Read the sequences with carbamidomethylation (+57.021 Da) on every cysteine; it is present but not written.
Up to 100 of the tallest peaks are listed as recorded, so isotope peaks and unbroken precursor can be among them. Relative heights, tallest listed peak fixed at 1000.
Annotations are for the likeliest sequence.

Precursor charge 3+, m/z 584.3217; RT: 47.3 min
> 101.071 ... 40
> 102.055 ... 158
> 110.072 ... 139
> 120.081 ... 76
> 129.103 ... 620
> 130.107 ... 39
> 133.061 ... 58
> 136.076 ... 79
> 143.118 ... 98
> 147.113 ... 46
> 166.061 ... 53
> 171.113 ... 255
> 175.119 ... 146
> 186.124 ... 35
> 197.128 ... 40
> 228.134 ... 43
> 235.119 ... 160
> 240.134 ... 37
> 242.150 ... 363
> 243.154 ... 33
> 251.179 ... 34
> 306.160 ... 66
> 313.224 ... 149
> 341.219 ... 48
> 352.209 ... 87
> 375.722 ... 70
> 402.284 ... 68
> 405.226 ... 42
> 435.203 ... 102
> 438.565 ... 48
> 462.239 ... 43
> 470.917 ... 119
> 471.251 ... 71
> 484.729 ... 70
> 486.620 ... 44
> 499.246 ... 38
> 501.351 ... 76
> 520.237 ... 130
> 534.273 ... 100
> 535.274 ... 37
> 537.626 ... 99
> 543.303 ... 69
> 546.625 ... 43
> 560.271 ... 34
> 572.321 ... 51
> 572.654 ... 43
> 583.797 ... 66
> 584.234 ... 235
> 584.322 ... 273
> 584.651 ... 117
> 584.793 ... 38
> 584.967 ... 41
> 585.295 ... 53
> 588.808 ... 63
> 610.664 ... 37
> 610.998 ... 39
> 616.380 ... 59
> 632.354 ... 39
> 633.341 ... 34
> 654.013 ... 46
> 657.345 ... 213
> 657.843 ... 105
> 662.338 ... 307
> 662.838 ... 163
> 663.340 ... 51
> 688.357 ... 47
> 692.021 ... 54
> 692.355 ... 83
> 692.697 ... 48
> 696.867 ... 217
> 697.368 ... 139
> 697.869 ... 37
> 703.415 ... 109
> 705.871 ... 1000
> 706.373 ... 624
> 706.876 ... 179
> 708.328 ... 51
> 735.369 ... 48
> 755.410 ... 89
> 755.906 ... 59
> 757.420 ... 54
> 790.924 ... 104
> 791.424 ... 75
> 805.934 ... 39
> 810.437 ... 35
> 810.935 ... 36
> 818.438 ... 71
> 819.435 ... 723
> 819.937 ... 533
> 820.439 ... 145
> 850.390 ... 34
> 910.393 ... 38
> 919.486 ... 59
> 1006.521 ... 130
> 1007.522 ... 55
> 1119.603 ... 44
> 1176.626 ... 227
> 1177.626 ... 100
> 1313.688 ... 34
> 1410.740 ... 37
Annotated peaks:
y1 +R: 175.119
y3 +VK: 402.284
y4 +V: 501.351
y4²⁺: 251.179
y5 +D: 616.380
y6 +S: 703.415
y6²⁺: 352.209
y7 +D: 818.438
y8 +T: 919.486
y9 +S: 1006.521
y10 +L: 1119.603
y11 +G: 1176.626
y12 +H: 1313.688
y12²⁺: 657.345
y13 +P: 1410.740
y13²⁺: 705.871
y14²⁺ +V: 755.410
y15²⁺ +A: 790.924
y16²⁺ +G: 819.435
y16³⁺: 546.625
b2 +IG: 171.113
b3 +A: 242.150
b4 +V: 341.219
b7 +PHG: 632.354
y13-H2O²⁺: 696.867
y16-H2O²⁺: 810.437
a2: 143.118
a4: 313.224
p³⁺: 584.322
int(VP): 197.128
int(GAV): 228.134
int(PH): 235.119
int(AVPH): 405.226
Imm-H: 110.072
b3 M+1: 243.154
p³⁺ M+1: 584.651
y12²⁺ M+1: 657.843
y13-H2O²⁺ M+1: 697.368
y13-H2O²⁺ M+2: 697.869
y13²⁺ M+1: 706.373
y13²⁺ M+2: 706.876
y14²⁺ M+1: 755.906
y15²⁺ M+1: 791.424
y16-H2O²⁺ M+1: 810.935
y16²⁺ M+1: 819.937
y16²⁺ M+2: 820.439
y9 M+1: 1007.522
y11 M+1: 1177.626
Best candidate: IGAVPHGLSTDSDVVKR
Assignment confidence: 99%
Mods: none | Mass error: +3.4 ppm | Explained intensity: 64% | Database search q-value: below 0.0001 | Measured neutral mass: 1749.943 Da

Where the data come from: Conditions of this sample: material: tempeh; extract: SDS lysate, S-Trap tryptic peptides. Protein cleavage by trypsin. Fragmentation by HCD; spectra measured on Orbitrap Exploris 480.